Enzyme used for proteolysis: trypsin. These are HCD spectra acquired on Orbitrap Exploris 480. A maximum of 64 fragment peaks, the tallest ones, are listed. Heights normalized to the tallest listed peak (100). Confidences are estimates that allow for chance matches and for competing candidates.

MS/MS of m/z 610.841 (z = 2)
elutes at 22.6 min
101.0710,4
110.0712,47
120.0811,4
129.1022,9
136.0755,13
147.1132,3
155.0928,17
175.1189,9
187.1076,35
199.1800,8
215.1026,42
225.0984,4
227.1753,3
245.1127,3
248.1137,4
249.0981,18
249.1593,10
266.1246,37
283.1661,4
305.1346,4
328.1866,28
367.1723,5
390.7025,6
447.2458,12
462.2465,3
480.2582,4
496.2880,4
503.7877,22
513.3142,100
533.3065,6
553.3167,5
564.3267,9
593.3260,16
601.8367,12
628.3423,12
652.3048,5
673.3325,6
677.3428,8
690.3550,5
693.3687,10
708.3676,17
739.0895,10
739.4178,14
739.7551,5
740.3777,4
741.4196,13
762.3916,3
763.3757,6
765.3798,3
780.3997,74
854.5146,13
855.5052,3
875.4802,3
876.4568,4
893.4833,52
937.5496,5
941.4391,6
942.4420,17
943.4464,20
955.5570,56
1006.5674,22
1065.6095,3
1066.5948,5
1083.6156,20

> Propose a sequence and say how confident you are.
HQTLIDPLQR - very strong

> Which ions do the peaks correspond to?
imm. Q at 101.0710, imm. H at 110.0712, y1 at 175.1189, int. LI-CO at 199.1800, int. LI at 227.1753, b2-H2O at 248.1137, b2-NH3 at 249.0981, b2 at 266.1246, b3 at 367.1723, b4-H2O at 462.2465, b4 at 480.2582, y4-NH3 at 496.2880, y4 at 513.3142, y9-H2O^2+ at 533.3065, parent-H2O^2+ at 601.8367, y5 at 628.3423, b6-H2O at 690.3550, b6 at 708.3676, y6 at 741.4196, y7 at 854.5146, y8-H2O at 937.5496, y8 at 955.5570, y9-H2O at 1065.6095, y9-NH3 at 1066.5948, y9 at 1083.6156

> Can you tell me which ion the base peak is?
At m/z 513.3142 the ion is y4, which denotes the last 4 residues (PLQR), charge 1+.